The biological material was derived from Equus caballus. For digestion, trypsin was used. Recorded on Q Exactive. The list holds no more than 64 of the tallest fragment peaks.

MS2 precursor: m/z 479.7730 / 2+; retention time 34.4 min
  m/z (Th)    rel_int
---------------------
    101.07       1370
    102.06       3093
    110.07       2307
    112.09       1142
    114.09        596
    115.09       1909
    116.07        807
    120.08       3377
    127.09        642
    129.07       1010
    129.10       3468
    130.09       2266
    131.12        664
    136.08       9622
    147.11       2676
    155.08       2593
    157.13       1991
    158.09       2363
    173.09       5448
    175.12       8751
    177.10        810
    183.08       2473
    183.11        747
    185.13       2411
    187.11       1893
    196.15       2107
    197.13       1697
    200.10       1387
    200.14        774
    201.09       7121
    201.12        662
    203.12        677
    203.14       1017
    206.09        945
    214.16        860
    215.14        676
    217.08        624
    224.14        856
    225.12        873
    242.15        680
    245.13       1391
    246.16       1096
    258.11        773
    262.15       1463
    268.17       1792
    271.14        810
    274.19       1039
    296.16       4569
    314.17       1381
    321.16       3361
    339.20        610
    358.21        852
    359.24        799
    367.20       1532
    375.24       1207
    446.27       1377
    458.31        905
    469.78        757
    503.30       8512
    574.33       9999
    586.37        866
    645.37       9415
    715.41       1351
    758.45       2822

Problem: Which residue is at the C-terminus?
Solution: R (arginine).

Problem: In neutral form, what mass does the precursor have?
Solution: Take the m/z, subtract 1.00728, multiply what remains by 2, and you get 957.531 Da.

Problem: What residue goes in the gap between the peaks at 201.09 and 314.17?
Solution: Difference 113.08, in line with leucine or isoleucine (L/I) (residue mass 113.08).

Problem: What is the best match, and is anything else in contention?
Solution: EALAAGALSR
Confidence in the match: 0.99

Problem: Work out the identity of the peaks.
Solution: y6 at 574.33, y7 at 645.37, y1 at 175.12, y5 at 503.30, b2 at 201.09, a2 at 173.09, b3-H2O at 296.16, a1 at 102.06, y8 at 758.45, b2-H2O at 183.08, int. AL at 185.13, y1-NH3 at 158.09, int. AL-CO at 157.13, b4-H2O at 367.20, y2 at 262.15, y2-NH3 at 245.13, int. AAG at 200.10, b3 at 314.17, y4 at 446.27, int. AG-CO at 101.07, y3 at 375.24, imm R-NH3 at 112.09, int. AG at 129.07, y3-NH3 at 358.21, int. AAGA at 271.14, int. LS-H2O at 183.11, int. GAL at 242.15, int. LS at 201.12